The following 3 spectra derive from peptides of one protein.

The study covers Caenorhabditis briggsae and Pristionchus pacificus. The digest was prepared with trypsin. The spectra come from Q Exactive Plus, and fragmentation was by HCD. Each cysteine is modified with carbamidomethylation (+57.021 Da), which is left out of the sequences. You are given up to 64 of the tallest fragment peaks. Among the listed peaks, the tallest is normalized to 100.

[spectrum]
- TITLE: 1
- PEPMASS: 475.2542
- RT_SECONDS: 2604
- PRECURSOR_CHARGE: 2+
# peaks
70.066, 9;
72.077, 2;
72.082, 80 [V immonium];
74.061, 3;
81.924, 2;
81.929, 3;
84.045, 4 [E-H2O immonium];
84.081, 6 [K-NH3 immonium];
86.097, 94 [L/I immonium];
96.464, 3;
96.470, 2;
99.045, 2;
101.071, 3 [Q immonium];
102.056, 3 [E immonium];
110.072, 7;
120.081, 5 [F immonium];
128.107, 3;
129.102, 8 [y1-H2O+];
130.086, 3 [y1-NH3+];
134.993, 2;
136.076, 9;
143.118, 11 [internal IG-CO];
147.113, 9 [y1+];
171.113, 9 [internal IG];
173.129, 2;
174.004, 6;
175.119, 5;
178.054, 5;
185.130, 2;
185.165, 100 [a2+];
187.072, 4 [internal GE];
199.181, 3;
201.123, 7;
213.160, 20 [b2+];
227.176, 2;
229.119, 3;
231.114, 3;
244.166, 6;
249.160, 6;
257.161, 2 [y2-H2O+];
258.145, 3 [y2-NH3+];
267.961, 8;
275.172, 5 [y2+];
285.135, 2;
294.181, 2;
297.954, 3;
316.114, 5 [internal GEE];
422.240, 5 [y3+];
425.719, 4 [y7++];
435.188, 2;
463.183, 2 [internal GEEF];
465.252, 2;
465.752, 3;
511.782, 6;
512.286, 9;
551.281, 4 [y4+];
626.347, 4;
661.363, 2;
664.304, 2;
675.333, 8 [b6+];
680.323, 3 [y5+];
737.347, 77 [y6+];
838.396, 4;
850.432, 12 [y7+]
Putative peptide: VIGEEFQK (very strong)

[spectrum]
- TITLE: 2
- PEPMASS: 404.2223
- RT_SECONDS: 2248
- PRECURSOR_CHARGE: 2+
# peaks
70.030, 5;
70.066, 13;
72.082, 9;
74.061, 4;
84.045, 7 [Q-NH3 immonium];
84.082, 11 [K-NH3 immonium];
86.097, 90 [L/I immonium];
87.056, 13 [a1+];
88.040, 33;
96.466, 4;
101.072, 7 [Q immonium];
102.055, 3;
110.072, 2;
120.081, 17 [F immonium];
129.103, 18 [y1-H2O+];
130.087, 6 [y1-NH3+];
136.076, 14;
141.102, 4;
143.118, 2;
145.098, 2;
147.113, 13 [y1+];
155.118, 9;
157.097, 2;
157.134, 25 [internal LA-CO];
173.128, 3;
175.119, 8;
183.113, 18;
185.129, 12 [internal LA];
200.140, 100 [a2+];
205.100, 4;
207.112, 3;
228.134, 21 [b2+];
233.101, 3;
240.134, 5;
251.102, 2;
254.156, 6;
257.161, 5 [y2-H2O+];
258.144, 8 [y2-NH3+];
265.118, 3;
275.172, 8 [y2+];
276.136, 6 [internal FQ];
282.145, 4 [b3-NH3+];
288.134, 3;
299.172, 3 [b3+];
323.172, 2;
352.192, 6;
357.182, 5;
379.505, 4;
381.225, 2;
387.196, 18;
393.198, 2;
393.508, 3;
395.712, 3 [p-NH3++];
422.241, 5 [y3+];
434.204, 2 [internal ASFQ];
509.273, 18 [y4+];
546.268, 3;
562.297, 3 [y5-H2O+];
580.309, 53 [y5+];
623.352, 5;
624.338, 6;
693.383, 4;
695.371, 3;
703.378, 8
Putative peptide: NLASFQK (very strong)

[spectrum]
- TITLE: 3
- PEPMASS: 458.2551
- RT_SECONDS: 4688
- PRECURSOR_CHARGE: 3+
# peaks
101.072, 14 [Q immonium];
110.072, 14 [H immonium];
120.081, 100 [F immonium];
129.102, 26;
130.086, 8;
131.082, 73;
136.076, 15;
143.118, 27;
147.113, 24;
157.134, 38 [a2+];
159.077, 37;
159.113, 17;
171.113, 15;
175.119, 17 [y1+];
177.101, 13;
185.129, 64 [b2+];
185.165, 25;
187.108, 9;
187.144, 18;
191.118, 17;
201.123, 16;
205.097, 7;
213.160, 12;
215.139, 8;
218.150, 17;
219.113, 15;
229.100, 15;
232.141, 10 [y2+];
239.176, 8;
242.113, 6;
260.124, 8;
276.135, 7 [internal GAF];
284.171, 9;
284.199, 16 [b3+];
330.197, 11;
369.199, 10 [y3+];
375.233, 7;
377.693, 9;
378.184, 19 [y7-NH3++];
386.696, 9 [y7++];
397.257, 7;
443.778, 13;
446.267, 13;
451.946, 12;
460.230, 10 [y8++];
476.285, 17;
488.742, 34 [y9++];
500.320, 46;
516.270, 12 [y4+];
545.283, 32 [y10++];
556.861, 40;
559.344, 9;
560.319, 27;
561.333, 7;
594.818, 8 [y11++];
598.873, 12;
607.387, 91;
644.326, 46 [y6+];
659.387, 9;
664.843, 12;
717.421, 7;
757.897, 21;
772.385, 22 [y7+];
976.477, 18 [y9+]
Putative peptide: LAVLGFQGAFHGR (very strong)

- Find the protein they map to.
  Gta-1 (WBGene00108716, A0A2A6BWS0, Pristionchus pacificus).

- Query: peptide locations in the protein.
  LAVLGFQGAFHGR (200-212), VIGEEFQK (376-383), NLASFQK (384-390).

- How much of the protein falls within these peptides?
  Coverage = 28/465 residues = 6%.